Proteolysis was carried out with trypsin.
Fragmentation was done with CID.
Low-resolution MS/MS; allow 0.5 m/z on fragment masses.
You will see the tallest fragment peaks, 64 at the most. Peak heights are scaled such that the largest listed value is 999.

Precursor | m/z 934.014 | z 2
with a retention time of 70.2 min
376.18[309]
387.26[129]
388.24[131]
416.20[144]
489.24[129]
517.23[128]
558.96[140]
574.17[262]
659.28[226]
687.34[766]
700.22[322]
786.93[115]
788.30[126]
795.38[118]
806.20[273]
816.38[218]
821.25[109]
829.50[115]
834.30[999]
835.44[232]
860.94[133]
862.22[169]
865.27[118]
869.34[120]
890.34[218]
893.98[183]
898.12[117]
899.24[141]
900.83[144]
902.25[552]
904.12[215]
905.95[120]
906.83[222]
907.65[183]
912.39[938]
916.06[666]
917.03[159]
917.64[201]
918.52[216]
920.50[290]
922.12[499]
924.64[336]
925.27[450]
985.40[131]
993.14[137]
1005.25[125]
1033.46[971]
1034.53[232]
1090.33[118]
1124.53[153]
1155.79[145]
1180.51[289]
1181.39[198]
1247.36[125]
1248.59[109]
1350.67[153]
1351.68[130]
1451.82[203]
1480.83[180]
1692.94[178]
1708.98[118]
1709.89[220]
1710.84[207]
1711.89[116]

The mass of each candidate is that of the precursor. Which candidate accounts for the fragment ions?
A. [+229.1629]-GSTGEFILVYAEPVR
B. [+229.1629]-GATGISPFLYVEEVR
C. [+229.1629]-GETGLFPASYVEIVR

Best fit: C
Ion matches (b and y): 2 for A, 3 for B and 13 for C.

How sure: very high
Fragment ions: 387.26: y3, 388.24: a2, 416.20: b2, 489.24: a3, 517.23: b3 or y9^2, 574.17: b4, 659.28: a5, 687.34: b5, 816.38: b6-H2O, 834.30: b6, 835.44: b6+i, 865.27: y7, 925.27: p-H2O^2, 1033.46: y9, 1034.53: y9+i, 1180.51: y10, 1181.39: y10+i, 1350.67: y12, 1451.82: y13, 1692.94: b14